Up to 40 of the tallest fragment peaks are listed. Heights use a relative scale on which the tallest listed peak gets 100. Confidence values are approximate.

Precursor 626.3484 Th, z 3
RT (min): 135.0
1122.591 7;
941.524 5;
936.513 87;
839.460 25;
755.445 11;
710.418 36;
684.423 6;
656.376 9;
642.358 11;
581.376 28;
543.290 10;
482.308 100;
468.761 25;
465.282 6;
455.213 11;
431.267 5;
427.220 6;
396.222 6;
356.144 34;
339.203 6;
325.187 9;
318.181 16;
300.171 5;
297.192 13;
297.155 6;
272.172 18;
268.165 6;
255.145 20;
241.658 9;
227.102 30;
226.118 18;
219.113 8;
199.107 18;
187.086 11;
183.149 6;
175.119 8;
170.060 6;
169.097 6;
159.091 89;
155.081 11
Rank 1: GPAVAFVLWPEEVPLPR
Confidence: 99%
Could also be: none
Modified residues: none
Molecular formula: C91H137N21O22
Share of listed intensity explained: 93%
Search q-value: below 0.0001
Protein: Phenylalanine--tRNA ligase beta subunit (pheT, Q5LMS3)
Position in protein: 676-692
Species: Ruegeria pomeroyi
Precursor neutral mass: 1876.023 Da
Residues whose order the peaks leave open: G1-P2, P14-L15
Annotation:
155.081 → b2
159.091 → immonium W
169.097 → internal PA
175.119 → y1
199.107 → internal PE-28
219.113 → internal AF
226.118 → b3
227.102 → internal PE
241.658 → y4^2
255.145 → y2-17
268.165 → internal PAV
272.172 → y2
297.192 → a4
300.171 → internal LW
318.181 → internal VAF
325.187 → b4
339.203 → internal PAVA
356.144 → internal PEE
396.222 → b5
431.267 → internal AFVL
455.213 → internal PEEV
465.282 → y4-17
468.761 → y8^2
482.308 → y4
543.290 → b6
581.376 → y5
642.358 → b7
710.418 → y6
755.445 → b8
839.460 → y7
936.513 → y8
941.524 → b9
1122.591 → y9

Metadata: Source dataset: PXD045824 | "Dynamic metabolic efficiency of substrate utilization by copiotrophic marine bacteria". The study's record names Alteromonas macleodii and Ruegeria pomeroyi DSS-3. Sample conditions: strain: DSS-3; material: cells; medium: acetate. Cleavage enzyme: trypsin. Instrument of acquisition: Orbitrap Fusion.